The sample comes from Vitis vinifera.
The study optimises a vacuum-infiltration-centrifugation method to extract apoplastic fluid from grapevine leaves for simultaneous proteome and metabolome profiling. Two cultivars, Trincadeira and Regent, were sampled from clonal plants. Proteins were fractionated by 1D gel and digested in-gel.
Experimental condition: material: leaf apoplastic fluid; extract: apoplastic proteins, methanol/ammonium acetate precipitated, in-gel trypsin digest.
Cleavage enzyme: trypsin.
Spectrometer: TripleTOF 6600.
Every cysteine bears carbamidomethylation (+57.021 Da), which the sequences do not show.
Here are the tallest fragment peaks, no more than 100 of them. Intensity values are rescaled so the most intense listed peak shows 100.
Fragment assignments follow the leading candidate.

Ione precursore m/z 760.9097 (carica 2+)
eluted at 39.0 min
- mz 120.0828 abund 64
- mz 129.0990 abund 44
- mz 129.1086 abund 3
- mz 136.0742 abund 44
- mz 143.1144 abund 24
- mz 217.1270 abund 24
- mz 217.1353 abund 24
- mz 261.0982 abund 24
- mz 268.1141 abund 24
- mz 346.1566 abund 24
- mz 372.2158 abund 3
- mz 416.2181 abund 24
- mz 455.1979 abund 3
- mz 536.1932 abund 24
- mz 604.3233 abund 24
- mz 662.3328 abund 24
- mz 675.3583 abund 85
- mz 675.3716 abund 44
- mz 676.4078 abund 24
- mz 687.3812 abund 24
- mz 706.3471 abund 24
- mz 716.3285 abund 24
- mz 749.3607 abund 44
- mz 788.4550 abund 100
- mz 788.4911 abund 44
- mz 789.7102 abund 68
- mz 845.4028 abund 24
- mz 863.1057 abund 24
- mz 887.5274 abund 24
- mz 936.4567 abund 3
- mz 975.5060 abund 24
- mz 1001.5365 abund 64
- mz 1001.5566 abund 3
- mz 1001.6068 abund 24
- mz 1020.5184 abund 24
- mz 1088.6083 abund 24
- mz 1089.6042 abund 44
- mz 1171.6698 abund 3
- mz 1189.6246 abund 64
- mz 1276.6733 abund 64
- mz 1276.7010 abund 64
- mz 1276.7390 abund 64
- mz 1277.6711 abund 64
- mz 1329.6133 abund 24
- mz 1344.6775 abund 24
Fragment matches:
  604.3233 y5
  675.3716 y6 +A
  788.4550 y7 +I
  887.5274 y8 +V
  1001.5566 y9 +N
  1088.6083 y10 +S
  1189.6246 y11 +T
  1276.6733 y12 +S
  687.3812 y13 2+ +P
  346.1566 y3-NH3
  1171.6698 y11-H2O
  716.3285 b7-NH3
  1329.6133 b13-NH3
  217.1353 a2
  120.0828 immonium F
  1277.6711 y12 13C
Possible peptides:
1. FPSTSNVIALQSTR (prob. 99%)
Modified residues: none
Precursor mass error: +3.5 ppm
Bond coverage: 9 of 13
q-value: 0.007
Organism: Vitis vinifera
Observed mass: 1519.805 Da
Residues whose order the peaks leave open: L10-R14